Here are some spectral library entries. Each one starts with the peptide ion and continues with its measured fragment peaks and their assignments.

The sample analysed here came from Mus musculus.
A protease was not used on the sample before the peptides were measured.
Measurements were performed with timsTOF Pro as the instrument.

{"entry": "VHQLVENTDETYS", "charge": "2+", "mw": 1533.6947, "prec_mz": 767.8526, "mz": [2061.052,1893.362,1537.802,1536.799,1533.789,1533.151,1401.658,1266.569,1249.568,1248.565,1231.548,1223.564,1189.463,1165.545,1136.530,1130.476,1036.505,923.407,922.471,921.448,899.063,824.408,822.255,820.429,790.985,772.309,770.073,769.779,757.838,742.427,715.311,708.377,706.387,678.384,672.254,668.347,645.252,642.797,624.775,616.280,607.291,602.776,601.290,592.228,583.275,578.254,577.341,574.740,561.207,560.324,549.339,543.176,510.242,506.252,501.244,478.274,460.152,365.193,346.120,328.107,300.120,269.107,265.110,237.126], "ab": [0.05,0.08,0.86,0.82,1.00,0.17,0.11,0.61,0.45,0.40,0.05,0.17,0.13,0.43,0.06,0.09,0.48,0.08,0.06,0.20,0.06,0.05,0.06,0.27,0.06,0.07,0.09,0.07,0.13,0.06,0.09,0.06,0.38,0.07,0.17,0.07,0.10,0.07,0.16,0.12,0.11,0.09,0.09,0.07,0.21,0.11,0.45,0.10,0.11,0.07,0.12,0.08,0.10,0.06,0.06,0.20,0.11,0.19,0.11,0.09,0.06,0.07,0.06,0.07], "ann": ["","","","","","","","","b11-NH3","","","","","b10","","","b9","","","","","","","b7","","","","","","","","","b6","","","","","","","","","","","","b10++","","b5","","","b5-NH3","","","b9-NH3++","","","b4","","b3","","","","","",""]}
Assignment confidence: 0.99